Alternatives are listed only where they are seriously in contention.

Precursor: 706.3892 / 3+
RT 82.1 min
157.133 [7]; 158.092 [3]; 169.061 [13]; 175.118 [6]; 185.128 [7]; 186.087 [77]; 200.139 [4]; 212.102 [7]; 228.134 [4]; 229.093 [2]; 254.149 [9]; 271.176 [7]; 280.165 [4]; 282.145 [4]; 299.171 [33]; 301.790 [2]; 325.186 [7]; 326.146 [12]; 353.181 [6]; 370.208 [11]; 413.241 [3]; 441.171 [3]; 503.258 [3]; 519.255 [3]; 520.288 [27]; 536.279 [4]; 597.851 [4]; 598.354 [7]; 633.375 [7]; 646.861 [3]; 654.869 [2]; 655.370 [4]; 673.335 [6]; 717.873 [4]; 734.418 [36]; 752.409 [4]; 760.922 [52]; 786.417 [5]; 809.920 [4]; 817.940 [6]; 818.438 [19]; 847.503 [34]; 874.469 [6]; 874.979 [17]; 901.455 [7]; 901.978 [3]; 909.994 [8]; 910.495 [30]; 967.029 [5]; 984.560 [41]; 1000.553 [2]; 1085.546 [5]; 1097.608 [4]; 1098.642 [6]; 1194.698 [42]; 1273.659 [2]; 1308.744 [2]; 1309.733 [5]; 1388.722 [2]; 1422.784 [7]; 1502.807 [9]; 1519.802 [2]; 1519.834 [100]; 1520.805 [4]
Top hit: ANIALDPNNPLHITLPTFR
Confidence: very high, 99%
Modified residues: none | Chemical formula: C96H153N27O27 | Calculated mass: 2116.1429 Da | Intensity explained: 71% | Protein match: Rab-GAP TBC domain-containing protein (SMACR_01360, A0A8S8ZY98) | Protein positions: 948-966 | Protein's organism: Sordaria macrospora | Observed mass: 2116.146 Da | Order not fixed by the main ion series: A1-N2, P10-L11, P16-F18
Peaks accounted for: int. IA-CO = 157.133; a2 = 158.092; b2-NH3 = 169.061; y1 = 175.118; int. IA = 185.128; b2 = 186.087; int. NI-CO = 200.139; int. PN = 212.102; int. NI = 228.134; int. NN = 229.093; a3 = 271.176; b3-NH3 = 282.145; b3 = 299.171; int. NPL = 325.186; int. PNN = 326.146; b4-NH3 = 353.181; b4 = 370.208; int. IALD = 413.241; int. DPNN = 441.171; y4-NH3 = 503.258; y4 = 520.288; int. PNNPL = 536.279; y10(2+) = 597.851; y5 = 633.375; y11(2+) = 654.869; y6 = 734.418; y14(2+) = 817.940; y7 = 847.503; y15(2+) = 874.469; y16(2+) = 909.994; y8 = 984.560; y10 = 1194.698; y11 = 1308.744; y12 = 1422.784; y13-NH3 = 1502.807; y13 = 1519.834

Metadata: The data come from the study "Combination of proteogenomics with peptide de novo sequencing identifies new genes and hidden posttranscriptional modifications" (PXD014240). The sample under study is from Sordaria macrospora. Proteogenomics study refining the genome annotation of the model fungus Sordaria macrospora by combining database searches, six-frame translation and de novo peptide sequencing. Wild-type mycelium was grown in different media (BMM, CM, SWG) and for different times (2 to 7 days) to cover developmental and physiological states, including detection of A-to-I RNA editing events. Sample details: strain: R19027 (wild type); genotype: wild type; genome: PRJNA391581; material: mycelium; time: 7 days; medium: BMM liquid medium; method: trypsin digestion, pH 8. Digestion protease: trypsin.